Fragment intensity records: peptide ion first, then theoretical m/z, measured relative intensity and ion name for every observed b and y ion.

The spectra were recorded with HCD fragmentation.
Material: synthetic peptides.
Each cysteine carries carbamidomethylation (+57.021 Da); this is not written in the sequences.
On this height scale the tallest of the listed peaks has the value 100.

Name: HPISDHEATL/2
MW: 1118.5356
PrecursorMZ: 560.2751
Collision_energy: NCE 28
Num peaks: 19
132.102 3 y1
233.150 25 y2
235.119 23 b2
304.187 4 y3
344.164 13 b6^2
348.203 2 b3
408.685 65 b7^2
433.229 2 y4
444.204 100 b8^2
491.746 40 y9^2
494.728 71 b9^2
550.262 6 b5
570.288 3 y5
687.321 9 b6
772.347 6 y7
816.363 9 b7
885.431 11 y8
887.401 10 b8
982.484 33 y9

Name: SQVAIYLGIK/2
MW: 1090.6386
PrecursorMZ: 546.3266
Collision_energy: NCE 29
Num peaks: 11
147.113 4 y1
216.098 100 b2
260.197 2 y2
315.166 18 b3
317.218 10 y3
386.203 5 b4
430.302 7 y4
593.366 20 y5
706.450 22 y6
777.487 70 y7
876.555 82 y8

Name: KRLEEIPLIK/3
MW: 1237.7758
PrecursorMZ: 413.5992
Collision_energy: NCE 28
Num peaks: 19
147.113 33 y1
235.670 50 y4^2
260.197 30 y2
264.169 1 b4^2
328.690 10 b5^2
373.281 12 y3
385.232 15 b6^2
433.758 20 b7^2
470.334 100 y4
490.300 12 b8^2
527.330 5 b4
546.842 3 b9^2
555.848 9 y9^2
583.418 5 y5
656.373 43 b5
712.460 2 y6
769.457 19 b6
866.509 3 b7
979.594 13 b8

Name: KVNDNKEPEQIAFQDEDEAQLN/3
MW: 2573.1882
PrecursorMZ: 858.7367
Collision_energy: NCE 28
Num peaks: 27
133.061 79 y1
228.171 5 b2
246.145 86 y2
342.214 7 b3
374.203 11 y3
414.714 8 b7^2
445.241 5 y4
457.241 29 b4
527.762 8 b9^2
571.283 8 b5
591.791 14 b10^2
648.333 41 b11^2
683.852 61 b12^2
699.378 15 b6
757.386 56 b13^2
821.415 62 b14^2
828.421 26 b7
878.929 49 b15^2
943.450 42 b16^2
1000.963 100 b17^2
1054.516 8 b9
1065.485 67 b18^2
1101.003 46 b19^2
1165.033 59 b20^2
1182.575 9 b10
1295.659 10 b11
1366.696 8 b12

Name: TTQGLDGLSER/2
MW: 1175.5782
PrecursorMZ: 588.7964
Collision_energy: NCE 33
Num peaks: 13
175.119 10 y1
203.103 13 b2
304.162 4 y2
388.183 5 b4
391.194 20 y3
487.749 3 y9^2
504.278 6 y4
561.299 54 y5
676.326 58 y6
789.410 17 y7
846.432 100 y8
974.490 43 y9
1075.538 2 y10

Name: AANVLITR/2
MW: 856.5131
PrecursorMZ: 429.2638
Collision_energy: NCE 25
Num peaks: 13
143.081 24 b2
175.119 5 y1
257.124 39 b3
276.167 13 y2
356.193 15 b4
358.227 4 y6^2
389.251 49 y3
393.745 1 y7^2
469.277 3 b5
502.335 100 y4
601.403 23 y5
715.446 34 y6
786.483 3 y7

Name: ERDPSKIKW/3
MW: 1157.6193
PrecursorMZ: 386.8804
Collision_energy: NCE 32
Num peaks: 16
201.093 2 b3^2
205.097 12 y1
286.151 9 b2
331.205 1 y5^2
333.192 17 y2
379.732 34 y6^2
401.178 100 b3
413.725 2 b7^2
446.276 7 y3
477.772 4 b8^2
498.231 4 b4
574.371 8 y4
585.263 8 b5
661.403 17 y5
713.358 11 b6
826.442 4 b7

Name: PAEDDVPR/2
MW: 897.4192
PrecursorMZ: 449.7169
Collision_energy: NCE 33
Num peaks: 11
169.097 38 b2
175.119 20 y1
272.172 23 y2
298.140 8 b3
371.240 45 y3
413.167 5 b4
486.267 26 y4
528.194 7 b5
601.294 27 y5
730.337 74 y6
801.374 100 y7

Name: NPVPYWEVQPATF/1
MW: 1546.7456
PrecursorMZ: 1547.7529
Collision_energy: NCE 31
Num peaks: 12
212.103 41 b2
267.134 28 y2
311.171 100 b3
408.224 14 b4
435.224 63 y4
563.282 33 y5
571.287 24 b5
757.367 39 b6
886.409 56 b7
985.478 53 b8
1113.536 45 b9
1237.589 17 y10

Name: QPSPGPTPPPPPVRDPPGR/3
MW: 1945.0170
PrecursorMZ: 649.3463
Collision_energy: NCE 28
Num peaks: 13
226.119 7 b2
313.151 6 b3
426.246 100 y4
495.778 3 y9^2
544.304 10 y10^2
592.830 17 y11^2
641.357 99 y12^2
691.881 6 y13^2
740.407 21 y14^2
760.896 5 b15^2
768.918 11 y15^2
817.444 19 y16^2
860.960 12 y17^2

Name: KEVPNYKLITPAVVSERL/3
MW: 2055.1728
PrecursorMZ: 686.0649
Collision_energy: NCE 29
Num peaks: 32
132.102 9 y1
258.145 8 b2
288.203 5 y2
357.213 41 b3
417.246 3 y3
435.756 48 y8^2
454.266 2 b4
486.779 17 b8^2
504.278 21 y4
543.321 9 b9^2
568.309 5 b5
593.845 9 b10^2
603.346 34 y5
642.372 5 b11^2
663.411 2 y12^2
677.890 6 b12^2
702.414 28 y6
727.424 3 b13^2
731.372 15 b6
773.452 18 y7
850.491 18 y15^2
859.467 10 b7
870.504 100 y8
900.025 9 y16^2
964.546 6 y17^2
971.552 36 y9
972.551 20 b8
1084.636 17 y10
1085.635 15 b9
1186.683 10 b10
1197.720 11 y11
1325.815 2 y12